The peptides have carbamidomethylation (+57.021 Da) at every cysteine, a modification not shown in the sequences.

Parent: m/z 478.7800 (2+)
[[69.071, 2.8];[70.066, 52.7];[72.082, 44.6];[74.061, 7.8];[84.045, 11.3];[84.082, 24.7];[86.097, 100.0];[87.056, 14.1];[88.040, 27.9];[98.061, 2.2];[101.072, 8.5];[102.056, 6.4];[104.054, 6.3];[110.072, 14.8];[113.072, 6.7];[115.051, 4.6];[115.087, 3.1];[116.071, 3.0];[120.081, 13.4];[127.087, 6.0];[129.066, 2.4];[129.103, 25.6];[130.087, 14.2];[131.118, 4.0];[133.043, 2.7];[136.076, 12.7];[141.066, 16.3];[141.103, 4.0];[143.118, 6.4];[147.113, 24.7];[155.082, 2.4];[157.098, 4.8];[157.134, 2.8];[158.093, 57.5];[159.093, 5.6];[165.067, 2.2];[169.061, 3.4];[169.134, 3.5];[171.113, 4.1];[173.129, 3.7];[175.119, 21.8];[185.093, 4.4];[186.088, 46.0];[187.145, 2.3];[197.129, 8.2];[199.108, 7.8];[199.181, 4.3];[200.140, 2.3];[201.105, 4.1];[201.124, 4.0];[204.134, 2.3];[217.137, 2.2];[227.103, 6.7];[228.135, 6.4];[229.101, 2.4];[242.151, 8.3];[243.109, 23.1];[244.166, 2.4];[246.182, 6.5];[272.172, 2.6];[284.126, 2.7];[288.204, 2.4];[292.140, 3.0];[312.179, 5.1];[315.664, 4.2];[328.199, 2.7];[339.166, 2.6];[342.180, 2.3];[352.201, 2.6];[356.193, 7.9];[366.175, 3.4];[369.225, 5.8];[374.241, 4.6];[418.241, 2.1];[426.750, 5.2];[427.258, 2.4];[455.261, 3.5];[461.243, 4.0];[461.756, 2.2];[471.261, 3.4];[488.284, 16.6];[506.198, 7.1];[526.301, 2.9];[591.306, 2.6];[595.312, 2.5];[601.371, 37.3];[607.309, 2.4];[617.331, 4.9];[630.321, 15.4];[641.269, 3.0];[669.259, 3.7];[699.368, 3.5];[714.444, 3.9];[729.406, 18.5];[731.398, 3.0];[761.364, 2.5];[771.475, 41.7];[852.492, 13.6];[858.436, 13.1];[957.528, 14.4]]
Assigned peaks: 147.113: y1 +K, 246.182: y2 +V, 374.241: y3 +Q, 488.284: y4 +N, 601.371: y5 +L, 771.475: y7 +GI, 186.088: b2 +NA, 243.109: b3 +G, 356.193: b4 +I, 129.103: y1-H2O, 130.087: y1-NH3, 471.261: y4-NH3, 169.061: b2-NH3, 339.166: b4-NH3, 87.056: a1, 158.093: a2, 328.199: a4, 129.066: internal AG, 143.118: internal GI-CO, 171.113: internal GI, 200.140: internal LN-CO, 228.135: internal LN, 242.151: internal AGI, 342.180: internal NQV, 455.261: internal LNQV, 72.082: imm. V, 84.045: imm. Q-NH3, 84.082: imm. K-NH3, 86.097: imm. L/I, 101.072: imm. Q
First choice: NAGILNQVK, 99%
Chemical formula: C41H73N13O13
Intensity explained: 55%
Stretches of unproven order: N1-A2

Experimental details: Material from Enterobacter cloacae was analysed. Recorded for this sample: strain: ATCC 23355; material: cell lysate; extract: streptavidin enrichment of click-labelled proteins. The proteins were cleaved with trypsin. Recorded on Q Exactive Plus. The software merged each recognised isotope cluster into one peak at charge 1.